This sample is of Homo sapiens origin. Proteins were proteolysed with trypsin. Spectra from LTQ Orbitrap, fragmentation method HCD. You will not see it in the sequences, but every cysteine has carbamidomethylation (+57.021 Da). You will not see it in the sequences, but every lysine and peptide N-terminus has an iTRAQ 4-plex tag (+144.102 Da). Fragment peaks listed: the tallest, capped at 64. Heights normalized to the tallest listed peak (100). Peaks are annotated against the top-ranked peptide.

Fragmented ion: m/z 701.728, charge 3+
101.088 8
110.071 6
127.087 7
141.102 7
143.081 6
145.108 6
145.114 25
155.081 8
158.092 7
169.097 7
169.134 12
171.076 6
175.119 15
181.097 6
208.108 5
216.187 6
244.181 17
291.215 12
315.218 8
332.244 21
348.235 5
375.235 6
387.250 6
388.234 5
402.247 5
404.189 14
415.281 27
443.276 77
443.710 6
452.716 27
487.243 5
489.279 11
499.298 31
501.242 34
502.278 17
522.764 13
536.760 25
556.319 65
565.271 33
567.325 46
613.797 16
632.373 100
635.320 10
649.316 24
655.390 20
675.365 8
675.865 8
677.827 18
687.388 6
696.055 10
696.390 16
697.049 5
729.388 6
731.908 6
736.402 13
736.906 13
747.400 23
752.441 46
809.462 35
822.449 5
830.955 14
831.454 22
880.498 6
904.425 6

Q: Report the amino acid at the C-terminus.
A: Arginine (R).

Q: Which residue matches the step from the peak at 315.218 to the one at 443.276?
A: Measured gap 128.058 versus residue mass 128.059: a match to glutamine (Q).

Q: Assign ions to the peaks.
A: y1 (175.119), y3 (375.235), y6 (632.373), y7 (747.400), y9(2+) (567.325), y11(2+) (675.365), y12(2+) (731.908), y14(2+) (830.955), b1 (244.181), b2 (315.218), b3 (443.276), b11(2+) (736.402), y1-17 (158.092), y7-18 (729.388), y14-17(2+) (822.449), a1 (216.187), a3 (415.281), p-17(3+) (696.055), DNK internal (502.278), y11(2+) 13C (675.865), p-17(3+) 13C (696.390), b11(2+) 13C (736.906), y14(2+) 13C (831.454)

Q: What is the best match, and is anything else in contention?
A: VAQPTITDNKDGTVTVR - very strong, 99%

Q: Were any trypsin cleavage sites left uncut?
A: 1 skipped, after K10.

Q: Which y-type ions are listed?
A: y1, y3, y6, y7, y9, y11, y12 and y14.

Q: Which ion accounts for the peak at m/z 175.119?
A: The peak at m/z 175.119 comes from y1, that is, the last residue (R), charge 1+.